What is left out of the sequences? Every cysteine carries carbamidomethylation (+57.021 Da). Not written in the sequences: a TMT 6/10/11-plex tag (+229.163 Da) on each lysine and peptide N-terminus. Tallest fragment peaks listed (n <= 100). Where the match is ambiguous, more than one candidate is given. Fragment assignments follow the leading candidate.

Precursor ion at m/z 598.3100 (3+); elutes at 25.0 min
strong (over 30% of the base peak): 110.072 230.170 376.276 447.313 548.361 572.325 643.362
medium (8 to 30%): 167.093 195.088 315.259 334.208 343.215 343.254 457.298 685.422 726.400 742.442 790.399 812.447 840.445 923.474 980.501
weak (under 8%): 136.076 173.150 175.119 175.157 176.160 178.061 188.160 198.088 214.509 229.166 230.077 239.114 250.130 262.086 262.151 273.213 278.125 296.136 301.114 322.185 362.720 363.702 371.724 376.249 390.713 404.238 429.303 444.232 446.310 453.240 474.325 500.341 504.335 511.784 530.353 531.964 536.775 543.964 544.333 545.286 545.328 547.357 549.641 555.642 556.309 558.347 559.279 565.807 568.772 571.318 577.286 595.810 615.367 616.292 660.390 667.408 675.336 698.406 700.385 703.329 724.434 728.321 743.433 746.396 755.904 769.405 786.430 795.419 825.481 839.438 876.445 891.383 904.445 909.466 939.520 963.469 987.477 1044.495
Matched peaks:
376.276	y1
447.313	y2
548.361	y3
685.422	y4
343.215	y4²⁺
742.442	y5
371.724	y5²⁺
343.254	b1
457.298	b2
572.325	b3
643.362	b4
790.399	b5
904.445	b6
530.353	y3-H2O
667.408	y4-H2O
334.208	y4-H2O²⁺
724.434	y5-H2O
362.720	y5-H2O²⁺
825.481	y6-CH4SO
939.520	y7-CH4SO
726.400	b5-CH4SO
840.445	b6-CH4SO
987.477	b7-CH4SO
1044.495	b8-CH4SO
315.259	a1
429.303	a2
544.333	a3
615.367	a4
876.445	a6
167.093	int. GH-CO
195.088	int. GH
230.077	int. ND
239.114	int. HT
262.086	int. M[Oxidation]N
278.125	int. GHT-H2O
296.136	int. GHT
301.114	int. NDA
110.072	H immonium
230.170	tag ion
Candidate: INDAM[Oxidation]NM[Oxidation]GHTAK (confidence 99%)
Mods: oxidation on M5 and oxidation on M7
Calculated monoisotopic mass: 1791.9013 Da
Backbone bonds with an ion: 11 of 11
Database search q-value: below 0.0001
Residues the ladder does not order: none

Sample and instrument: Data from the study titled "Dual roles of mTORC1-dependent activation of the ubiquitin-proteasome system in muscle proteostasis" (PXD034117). The sample comes from Mus musculus. Experimental condition: material: skeletal muscle. Protein cleavage by trypsin. Run on Q Exactive HF.